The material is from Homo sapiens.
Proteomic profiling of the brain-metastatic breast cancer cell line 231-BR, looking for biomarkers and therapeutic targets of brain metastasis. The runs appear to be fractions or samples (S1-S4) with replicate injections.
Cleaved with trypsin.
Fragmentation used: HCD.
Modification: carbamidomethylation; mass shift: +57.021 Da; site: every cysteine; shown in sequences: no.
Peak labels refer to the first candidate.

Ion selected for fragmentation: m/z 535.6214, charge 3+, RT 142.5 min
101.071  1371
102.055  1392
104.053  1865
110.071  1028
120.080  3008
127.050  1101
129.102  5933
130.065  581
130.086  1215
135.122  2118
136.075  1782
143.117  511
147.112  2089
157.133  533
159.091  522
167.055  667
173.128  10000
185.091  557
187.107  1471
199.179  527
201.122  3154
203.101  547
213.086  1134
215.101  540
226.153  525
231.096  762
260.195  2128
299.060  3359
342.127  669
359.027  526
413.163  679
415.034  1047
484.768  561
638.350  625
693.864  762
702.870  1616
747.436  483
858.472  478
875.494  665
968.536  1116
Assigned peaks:
147.11 → y1
260.20 → y2
747.44 → y6
875.49 → y7
638.35 → y11++
702.87 → y12++
201.12 → b2
129.10 → y1-H2O
130.09 → y1-NH3
858.47 → y7-NH3
693.86 → y12-H2O++
173.13 → a2
203.10 → int. ET-CO
213.09 → int. ET-H2O
231.10 → int. ET
101.07 → imm(Q)
102.06 → imm(E)
104.05 → imm(M)
Matches:
#1 TVETEAVQMLKDIK - 0.90
Modifications: none
Share of listed intensity explained: 61%
Bonds covered: 6 of 13
Organism: Homo sapiens
Residues whose order the peaks leave open: T1-V2, T4-V7, M9-D12